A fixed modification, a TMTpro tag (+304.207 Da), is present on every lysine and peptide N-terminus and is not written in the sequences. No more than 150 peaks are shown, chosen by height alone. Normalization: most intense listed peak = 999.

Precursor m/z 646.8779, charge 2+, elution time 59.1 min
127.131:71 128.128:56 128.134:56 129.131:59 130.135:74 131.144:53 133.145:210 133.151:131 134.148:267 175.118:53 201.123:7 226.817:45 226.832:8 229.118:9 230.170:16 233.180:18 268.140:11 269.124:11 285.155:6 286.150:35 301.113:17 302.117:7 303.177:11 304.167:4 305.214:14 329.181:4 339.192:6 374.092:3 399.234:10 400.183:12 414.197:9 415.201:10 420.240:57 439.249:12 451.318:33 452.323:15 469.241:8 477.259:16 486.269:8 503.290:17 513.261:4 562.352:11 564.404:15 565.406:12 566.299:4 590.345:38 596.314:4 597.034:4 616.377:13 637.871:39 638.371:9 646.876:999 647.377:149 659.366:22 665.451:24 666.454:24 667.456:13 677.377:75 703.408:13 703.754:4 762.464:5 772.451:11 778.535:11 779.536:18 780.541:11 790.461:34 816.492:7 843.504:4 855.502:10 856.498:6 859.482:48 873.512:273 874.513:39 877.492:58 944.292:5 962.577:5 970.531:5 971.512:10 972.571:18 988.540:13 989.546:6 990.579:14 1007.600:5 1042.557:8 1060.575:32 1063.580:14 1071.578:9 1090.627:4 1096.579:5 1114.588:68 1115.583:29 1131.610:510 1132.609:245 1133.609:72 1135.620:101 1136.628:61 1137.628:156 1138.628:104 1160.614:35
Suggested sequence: DGLSISIQR
ID confidence: 99%
Modified residues: only the fixed ones | Chemical formula: C49[13C]7H98N14[15N]2O18 | Precursor error: -0.6 ppm | Matched intensity: 62% | Backbone bonds with an ion: 8 of 8 | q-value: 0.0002 | Protein: Putative esterase/lipase (Bd0737, Q6MPV3) | Protein positions: 254-262 | Measured neutral mass: 1291.741 Da | Order taken from the database: none
Annotation: 127.131 is tag reporter; 128.128 is tag reporter; 128.134 is tag reporter; 129.131 is tag reporter; 130.135 is tag reporter; 131.144 is tag reporter; 133.145 is tag reporter; 133.151 is tag reporter; 134.148 is tag reporter; 175.118 is y1; 201.123 is internal LS; 286.150 is y2-NH3; 303.177 is y2; 305.214 is cleaved tag; 329.181 is internal SIQ; 399.234 is y3-NH3; 420.240 is b1; 477.259 is b2; 486.269 is y4-NH3; 503.290 is y4; 562.352 is a3; 590.345 is b3; 616.377 is y5; 637.871 is prec-H2O++; 638.371 is prec-H2O++ M+1; 646.876 is prec++; 647.377 is prec++ M+1; 659.366 is b4-H2O; 677.377 is b4; 703.408 is y6; 762.464 is a5; 772.451 is b5-H2O; 790.461 is b5; 816.492 is y7; 855.502 is y8-H2O; 856.498 is y8-H2O M+1; 859.482 is b6-H2O; 873.512 is y8; 874.513 is y8 M+1; 877.492 is b6; 962.577 is a7; 972.571 is b7-H2O; 990.579 is b7

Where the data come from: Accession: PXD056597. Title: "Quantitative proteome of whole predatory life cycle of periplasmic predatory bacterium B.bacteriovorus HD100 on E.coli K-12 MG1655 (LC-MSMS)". The sample comes from Bdellovibrio bacteriovorus HD100. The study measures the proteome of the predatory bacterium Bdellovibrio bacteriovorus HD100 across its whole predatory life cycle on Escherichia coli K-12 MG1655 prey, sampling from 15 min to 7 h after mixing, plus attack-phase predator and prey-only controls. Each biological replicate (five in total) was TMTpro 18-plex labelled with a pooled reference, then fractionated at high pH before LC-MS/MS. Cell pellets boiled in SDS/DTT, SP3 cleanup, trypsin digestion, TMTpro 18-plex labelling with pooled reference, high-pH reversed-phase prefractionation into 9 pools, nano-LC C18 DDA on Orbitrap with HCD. Sample conditions: strain: HD100 and K-12 MG1655; material: cell pellet; genotype: wild type; medium: Ca/HEPES buffer. Cleavage enzyme: trypsin. Run on Orbitrap Fusion Lumos.